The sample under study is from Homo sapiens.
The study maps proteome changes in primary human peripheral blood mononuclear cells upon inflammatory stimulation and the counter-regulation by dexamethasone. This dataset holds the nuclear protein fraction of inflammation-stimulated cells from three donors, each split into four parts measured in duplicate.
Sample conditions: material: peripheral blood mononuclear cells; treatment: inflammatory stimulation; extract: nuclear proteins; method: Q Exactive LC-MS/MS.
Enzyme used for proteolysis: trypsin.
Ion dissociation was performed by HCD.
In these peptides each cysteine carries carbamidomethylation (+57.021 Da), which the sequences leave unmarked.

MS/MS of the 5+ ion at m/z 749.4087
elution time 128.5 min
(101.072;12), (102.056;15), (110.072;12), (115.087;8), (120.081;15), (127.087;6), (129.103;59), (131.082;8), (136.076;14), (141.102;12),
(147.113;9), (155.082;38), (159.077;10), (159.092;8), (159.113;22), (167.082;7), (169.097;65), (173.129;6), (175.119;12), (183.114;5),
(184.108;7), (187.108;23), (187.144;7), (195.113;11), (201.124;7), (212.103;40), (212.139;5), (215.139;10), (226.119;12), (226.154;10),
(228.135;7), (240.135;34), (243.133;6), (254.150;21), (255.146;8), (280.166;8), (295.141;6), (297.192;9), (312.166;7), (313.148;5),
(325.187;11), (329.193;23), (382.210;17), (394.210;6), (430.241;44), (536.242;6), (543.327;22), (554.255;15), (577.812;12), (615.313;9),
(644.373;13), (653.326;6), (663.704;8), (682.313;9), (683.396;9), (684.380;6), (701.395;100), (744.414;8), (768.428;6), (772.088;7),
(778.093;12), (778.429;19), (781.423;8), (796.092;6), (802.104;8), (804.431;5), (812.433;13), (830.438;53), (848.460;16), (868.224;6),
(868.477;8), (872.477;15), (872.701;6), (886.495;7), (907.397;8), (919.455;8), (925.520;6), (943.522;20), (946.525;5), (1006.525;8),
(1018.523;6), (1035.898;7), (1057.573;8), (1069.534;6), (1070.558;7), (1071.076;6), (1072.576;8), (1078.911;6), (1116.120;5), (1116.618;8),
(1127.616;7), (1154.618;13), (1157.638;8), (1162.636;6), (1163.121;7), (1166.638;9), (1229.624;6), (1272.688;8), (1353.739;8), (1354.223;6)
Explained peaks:
y1 175.119
y3 329.193
y4 430.241
y5 543.327
y6 644.373
y7 701.395
y8 830.438
y9 943.522
y10 1057.573
y11 1154.618
y11++ 577.812
y19++ 1006.525
y22++ 1162.636
b2 187.108
y2-NH3 255.146
y3-NH3 312.166
y8-H2O 812.433
y9-H2O 925.520
b2-H2O 169.097
b3-H2O 240.135
b5-H2O 394.210
b19-NH3++ 886.495
a2 159.113
int. PG-CO 127.087
int. SA-CO 131.082
int. PG 155.082
int. SA 159.077
int. PN-CO 184.108
int. TL-CO 187.144
int. PN 212.103
int. TL 215.139
int. PQ 226.119
int. VQ 228.135
int. IE 243.133
int. PGV 254.150
int. PQV 325.187
int. PGVQ 382.210
int. PGVQGD 554.255
immonium Q 101.072
immonium E 102.056
Sequences that fit:
* VSAPGVQGDVKGPQVALKGSRVDIETPNLEGTLTGPR - 0.90
Modifications: none
Monoisotopic mass: 3742.0014 Da
Precursor mass error: +1.5 ppm
Matched intensity: 59%
Bond coverage: 13 of 36
Protein match: Neuroblast differentiation-associated protein AHNAK (AHNAK, Q09666)
Location: 520-556
Measured neutral mass: 3742.007 Da
Order not fixed by the main ion series: V1-S2, A3-V15, A16-K18, G19-T26, G35-P36